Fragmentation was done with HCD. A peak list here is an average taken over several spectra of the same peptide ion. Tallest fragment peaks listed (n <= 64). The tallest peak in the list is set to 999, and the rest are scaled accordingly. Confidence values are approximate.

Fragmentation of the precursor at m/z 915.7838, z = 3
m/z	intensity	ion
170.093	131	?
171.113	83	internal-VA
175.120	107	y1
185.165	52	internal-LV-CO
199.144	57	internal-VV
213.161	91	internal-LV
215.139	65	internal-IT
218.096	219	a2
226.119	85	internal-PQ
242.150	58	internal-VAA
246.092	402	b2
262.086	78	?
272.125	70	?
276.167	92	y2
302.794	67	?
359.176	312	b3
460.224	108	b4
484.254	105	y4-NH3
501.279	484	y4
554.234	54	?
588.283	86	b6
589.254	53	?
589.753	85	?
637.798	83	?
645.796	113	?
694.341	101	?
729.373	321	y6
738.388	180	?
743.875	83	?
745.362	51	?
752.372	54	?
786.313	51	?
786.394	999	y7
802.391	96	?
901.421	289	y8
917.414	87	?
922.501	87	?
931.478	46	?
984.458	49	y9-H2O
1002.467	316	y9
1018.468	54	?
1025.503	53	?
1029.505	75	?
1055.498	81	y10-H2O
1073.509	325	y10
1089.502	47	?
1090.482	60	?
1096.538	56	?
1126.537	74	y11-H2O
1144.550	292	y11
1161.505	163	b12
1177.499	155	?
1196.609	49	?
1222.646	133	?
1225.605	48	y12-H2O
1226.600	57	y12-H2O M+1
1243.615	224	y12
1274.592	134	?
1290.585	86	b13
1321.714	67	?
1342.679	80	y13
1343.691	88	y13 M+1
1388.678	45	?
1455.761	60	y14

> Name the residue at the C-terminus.
Residue: arginine (R).

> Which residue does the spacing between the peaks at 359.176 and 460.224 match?
Measured gap 101.048 versus residue mass 101.048: a match to threonine (T).

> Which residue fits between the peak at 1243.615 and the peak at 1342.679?
gap=99.064; residue=valine (V); residue mass=99.068

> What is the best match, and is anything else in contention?
NMITGAAQMDGAI[Oxidation]LVVAATDGPMPQTR, high